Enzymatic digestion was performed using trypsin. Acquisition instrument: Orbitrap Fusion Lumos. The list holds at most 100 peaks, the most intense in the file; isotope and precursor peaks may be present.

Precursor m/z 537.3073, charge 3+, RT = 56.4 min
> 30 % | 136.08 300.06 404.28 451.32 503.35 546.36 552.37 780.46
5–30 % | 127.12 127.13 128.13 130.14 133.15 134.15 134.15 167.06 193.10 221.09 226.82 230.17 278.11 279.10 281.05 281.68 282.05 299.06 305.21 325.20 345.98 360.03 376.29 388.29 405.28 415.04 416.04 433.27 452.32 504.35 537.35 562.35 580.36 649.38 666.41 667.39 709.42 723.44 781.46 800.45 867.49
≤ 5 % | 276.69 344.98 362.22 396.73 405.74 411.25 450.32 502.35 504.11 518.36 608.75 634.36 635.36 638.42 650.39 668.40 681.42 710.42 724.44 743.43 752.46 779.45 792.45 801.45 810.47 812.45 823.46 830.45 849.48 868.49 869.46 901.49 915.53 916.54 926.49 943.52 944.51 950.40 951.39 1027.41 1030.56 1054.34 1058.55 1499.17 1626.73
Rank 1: [TMTpro]-VVYGGYDTK[TMTpro]
How sure: 99%
Other contenders: n/a
PTMs: a TMTpro tag on the N-terminus and a TMTpro tag on K9
Error: -0.5 ppm
Backbone bonds with an ion: 8 of 8
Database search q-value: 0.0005
Measured neutral mass: 1608.900 Da
Residues the ladder does not order: none
Annotation:
| m/z | ion |
|---|---|
| 127.12 | reporter ion |
| 127.13 | reporter ion |
| 128.13 | reporter ion |
| 130.14 | reporter ion |
| 133.15 | reporter ion |
| 134.15 | reporter ion |
| 134.15 | reporter ion |
| 136.08 | immonium Y |
| 193.10 | YG-CO internal |
| 221.09 | YG internal |
| 276.69 | y2(2+) |
| 278.11 | YGG internal |
| 279.10 | YD internal |
| 305.21 | cleaved tag |
| 325.20 | y3-H2O(2+) |
| 376.29 | a1 |
| 404.28 | b1 |
| 405.28 | b1 M+1 |
| 451.32 | y1 |
| 452.32 | y1 M+1 |
| 503.35 | b2 |
| 504.35 | b2 M+1 |
| 552.37 | y2 |
| 638.42 | a3 |
| 649.38 | y3-H2O |
| 650.39 | y3-H2O M+1 |
| 666.41 | b3 |
| 667.39 | y3 |
| 668.40 | y3 M+1 |
| 723.44 | b4 |
| 724.44 | b4 M+1 |
| 752.46 | a5 |
| 780.46 | b5 |
| 781.46 | b5 M+1 |
| 812.45 | y4-H2O |
| 830.45 | y4 |
| 915.53 | a6 |
| 926.49 | y6-H2O |
| 943.52 | b6 |
| 944.51 | y6 |
| 1030.56 | a7 |
| 1058.55 | b7 |